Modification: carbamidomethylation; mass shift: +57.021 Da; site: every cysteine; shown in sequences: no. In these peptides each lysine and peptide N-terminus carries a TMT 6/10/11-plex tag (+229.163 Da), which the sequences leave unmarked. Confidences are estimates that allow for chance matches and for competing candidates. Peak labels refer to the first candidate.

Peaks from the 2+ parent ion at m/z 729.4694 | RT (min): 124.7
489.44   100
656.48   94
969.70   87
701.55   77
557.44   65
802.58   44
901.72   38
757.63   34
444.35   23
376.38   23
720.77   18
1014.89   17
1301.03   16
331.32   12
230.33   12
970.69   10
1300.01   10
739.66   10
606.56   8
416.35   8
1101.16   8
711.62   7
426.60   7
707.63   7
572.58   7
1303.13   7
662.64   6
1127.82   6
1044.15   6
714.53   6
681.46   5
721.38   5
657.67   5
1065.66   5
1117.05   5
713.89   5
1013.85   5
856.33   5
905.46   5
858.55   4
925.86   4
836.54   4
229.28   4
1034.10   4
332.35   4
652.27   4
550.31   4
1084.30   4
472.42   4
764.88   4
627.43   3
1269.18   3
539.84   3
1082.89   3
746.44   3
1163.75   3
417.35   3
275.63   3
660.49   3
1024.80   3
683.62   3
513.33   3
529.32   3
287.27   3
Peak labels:
- 376.38: y1+
- 489.44: y2+
- 701.55: y4+
- 802.58: y5+
- 901.72: y6+
- 1014.89: y7+
- 1127.82: y8+
- 331.32: b1+
- 444.35: b2+
- 557.44: b3+
- 656.48: b4+
- 757.63: b5+
- 969.70: b7+
- 1082.89: b8+
- 472.42: y2-NH3+
- 683.62: y4-H2O+
- 739.66: b5-H2O+
- 416.35: a2+
- 720.77: precursor-H2O++
- 657.67: b4+ M+1
- 970.69: b7+ M+1
Likeliest peptide: TLLVTPDLK
Assignment confidence: high, 99%
Also possible: -
Modifications: only the fixed ones
Elemental formula: C62[13C]8H122N12[15N]2O18
Calculated mass: 1456.9271 Da
Mass error: -1.9 ppm
Explained intensity: 76%
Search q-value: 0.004
Source protein: Myomesin 2 (Myom2, Q14BI5)
Position in protein: 300-308
Measured neutral mass: 1456.924 Da
Residues whose order the peaks leave open: P6-D7

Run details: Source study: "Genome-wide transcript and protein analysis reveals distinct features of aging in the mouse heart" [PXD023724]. Origin (species): Mus musculus. Conditions of this sample: strain: Diversity Outbred; material: heart; mixed in run: 10 mice of ages 6, 12 and 18 months, both sexes. Digestion enzyme: trypsin. Spectra from Orbitrap Fusion, fragmentation method CID. Low-resolution MS/MS; allow 0.5 m/z on fragment masses.